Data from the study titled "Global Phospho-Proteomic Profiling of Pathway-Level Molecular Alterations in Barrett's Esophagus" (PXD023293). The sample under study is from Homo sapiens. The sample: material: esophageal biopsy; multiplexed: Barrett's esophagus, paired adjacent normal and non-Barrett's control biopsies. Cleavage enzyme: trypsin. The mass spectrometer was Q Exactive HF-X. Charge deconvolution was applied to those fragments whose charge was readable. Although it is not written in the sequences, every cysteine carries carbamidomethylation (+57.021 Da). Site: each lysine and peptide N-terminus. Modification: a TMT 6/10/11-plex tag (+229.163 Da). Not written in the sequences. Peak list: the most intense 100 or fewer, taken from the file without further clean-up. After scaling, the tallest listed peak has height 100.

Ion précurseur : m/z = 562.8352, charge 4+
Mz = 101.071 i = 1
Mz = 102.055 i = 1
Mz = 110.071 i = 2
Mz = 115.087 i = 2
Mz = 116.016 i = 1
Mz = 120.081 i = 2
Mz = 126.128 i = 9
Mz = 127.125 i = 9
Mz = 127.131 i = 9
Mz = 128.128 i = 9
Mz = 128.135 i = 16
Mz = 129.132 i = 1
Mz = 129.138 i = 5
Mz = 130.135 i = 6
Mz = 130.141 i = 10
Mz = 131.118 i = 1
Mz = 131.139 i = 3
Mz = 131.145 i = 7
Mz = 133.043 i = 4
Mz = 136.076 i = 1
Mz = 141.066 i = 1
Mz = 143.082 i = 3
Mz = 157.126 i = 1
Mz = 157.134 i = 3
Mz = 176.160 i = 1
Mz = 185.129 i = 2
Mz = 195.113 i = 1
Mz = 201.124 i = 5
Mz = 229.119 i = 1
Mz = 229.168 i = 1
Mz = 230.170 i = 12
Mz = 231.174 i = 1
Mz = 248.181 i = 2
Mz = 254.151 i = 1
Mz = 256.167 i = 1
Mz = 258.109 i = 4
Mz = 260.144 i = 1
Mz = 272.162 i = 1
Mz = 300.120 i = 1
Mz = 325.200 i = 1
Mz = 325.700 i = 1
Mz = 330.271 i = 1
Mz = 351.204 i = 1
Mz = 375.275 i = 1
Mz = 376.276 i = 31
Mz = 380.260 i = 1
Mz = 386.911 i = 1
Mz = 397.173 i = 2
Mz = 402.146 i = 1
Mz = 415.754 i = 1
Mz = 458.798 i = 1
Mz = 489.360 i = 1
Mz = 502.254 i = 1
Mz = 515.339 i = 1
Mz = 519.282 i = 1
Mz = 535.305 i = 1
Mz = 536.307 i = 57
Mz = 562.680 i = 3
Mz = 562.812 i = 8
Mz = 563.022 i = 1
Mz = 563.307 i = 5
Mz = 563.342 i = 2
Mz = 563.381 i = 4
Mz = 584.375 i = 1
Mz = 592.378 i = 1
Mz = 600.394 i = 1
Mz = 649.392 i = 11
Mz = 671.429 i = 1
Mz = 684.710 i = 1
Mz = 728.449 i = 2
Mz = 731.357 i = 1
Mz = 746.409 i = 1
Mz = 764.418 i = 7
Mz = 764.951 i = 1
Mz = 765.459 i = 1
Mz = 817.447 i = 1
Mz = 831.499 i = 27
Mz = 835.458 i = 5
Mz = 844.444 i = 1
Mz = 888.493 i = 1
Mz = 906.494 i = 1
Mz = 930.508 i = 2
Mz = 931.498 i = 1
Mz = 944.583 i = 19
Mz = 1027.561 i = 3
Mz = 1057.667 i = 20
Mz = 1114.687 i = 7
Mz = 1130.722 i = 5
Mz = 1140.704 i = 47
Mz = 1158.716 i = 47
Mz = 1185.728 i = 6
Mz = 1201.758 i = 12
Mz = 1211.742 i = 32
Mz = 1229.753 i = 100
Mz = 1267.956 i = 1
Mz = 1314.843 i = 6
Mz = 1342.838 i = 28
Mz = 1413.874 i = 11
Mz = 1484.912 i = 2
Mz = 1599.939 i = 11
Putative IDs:
1. EKDILTAIAADLCK, very high
Mods: only the fixed ones
Molecular formula: C91[13C]12H177N20[15N]3O29S
Precursor error: +0.0 ppm
Explained intensity: 88%
Backbone bonds with an ion: 11 of 13
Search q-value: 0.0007
Neutral mass: 2247.312 Da
Annotated peaks:
- y(1), 376.276
- y(2), 536.307
- y(3), 649.392
- y(3) 2+, 325.200
- y(4), 764.418
- y(5), 835.458
- y(6), 906.494
- b(3), 831.499
- b(4), 944.583
- b(5), 1057.667
- b(6), 1158.716
- b(7), 1229.753
- b(8), 1342.838
- b(9), 1413.874
- b(10), 1484.912
- b(11), 1599.939
- y(2)-NH3, 519.282
- y(2)-NH3 2+, 260.144
- y(4)-H2O, 746.409
- y(5)-H2O, 817.447
- b(6)-H2O, 1140.704
- b(7)-H2O, 1211.742
- a(6), 1130.722
- a(7), 1201.758
- a(8), 1314.843
- int AA-CO, 115.087
- int AA, 143.082
- int AI-CO, 157.134
- int AI, 185.129
- int DI-CO, 201.124
- int DI, 229.119
- int AIA, 256.167
- int AAD, 258.109
- immonium E, 102.055
- immonium C(cam), 133.043
- intact tag, 230.170
- reporter ion, 126.128
- reporter ion, 127.125
- reporter ion, 127.131
- reporter ion, 128.128
- reporter ion, 128.135
- reporter ion, 129.132
- reporter ion, 129.138
- reporter ion, 130.135
- reporter ion, 130.141
- reporter ion, 131.139
- reporter ion, 131.145
- intact tag M+1, 231.174